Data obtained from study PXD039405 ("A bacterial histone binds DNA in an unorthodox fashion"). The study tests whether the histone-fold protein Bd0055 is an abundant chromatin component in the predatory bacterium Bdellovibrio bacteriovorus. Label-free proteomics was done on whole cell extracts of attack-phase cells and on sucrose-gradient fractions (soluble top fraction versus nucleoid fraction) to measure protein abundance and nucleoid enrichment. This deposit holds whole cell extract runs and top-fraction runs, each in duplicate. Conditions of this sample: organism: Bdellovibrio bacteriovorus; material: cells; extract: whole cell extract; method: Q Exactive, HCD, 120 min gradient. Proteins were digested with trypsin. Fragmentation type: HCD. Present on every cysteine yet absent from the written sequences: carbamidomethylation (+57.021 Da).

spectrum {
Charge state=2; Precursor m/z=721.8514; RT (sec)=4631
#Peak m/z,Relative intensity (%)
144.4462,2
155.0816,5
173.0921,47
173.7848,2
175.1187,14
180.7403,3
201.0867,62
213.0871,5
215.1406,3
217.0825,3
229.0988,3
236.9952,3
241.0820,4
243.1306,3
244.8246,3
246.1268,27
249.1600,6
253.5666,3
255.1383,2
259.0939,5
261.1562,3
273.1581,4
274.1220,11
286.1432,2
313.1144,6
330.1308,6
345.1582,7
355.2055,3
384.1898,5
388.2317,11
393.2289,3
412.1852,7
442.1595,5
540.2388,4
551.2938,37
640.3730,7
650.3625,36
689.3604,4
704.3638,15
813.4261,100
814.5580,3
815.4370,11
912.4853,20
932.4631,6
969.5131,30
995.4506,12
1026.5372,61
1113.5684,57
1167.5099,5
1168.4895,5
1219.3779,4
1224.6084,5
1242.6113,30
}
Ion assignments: [(175.1187, "y1"), (388.2317, "y3"), (551.2938, "y4"), (650.3625, "y5"), (813.4261, "y6"), (912.4853, "y7"), (969.5131, "y8"), (1026.5372, "y9"), (1113.5684, "y10"), (1242.6113, "y11"), (201.0867, "b2"), (330.1308, "b3"), (1224.6084, "y11-H2O"), (173.0921, "a2"), (217.0825, "int. ES"), (241.0820, "int. EE-H2O"), (259.0939, "int. EE")]
Candidate: AEESGGVYVYNVR (0.99)
PTMs: none | Precursor error: +3.1 ppm | Cleavages seen: 10 of 12 | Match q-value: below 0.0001 | From protein: Type II secretion system protein GspD (B9G79_10885, A0A1Z3N9B1) | Protein's organism: Bdellovibrio bacteriovorus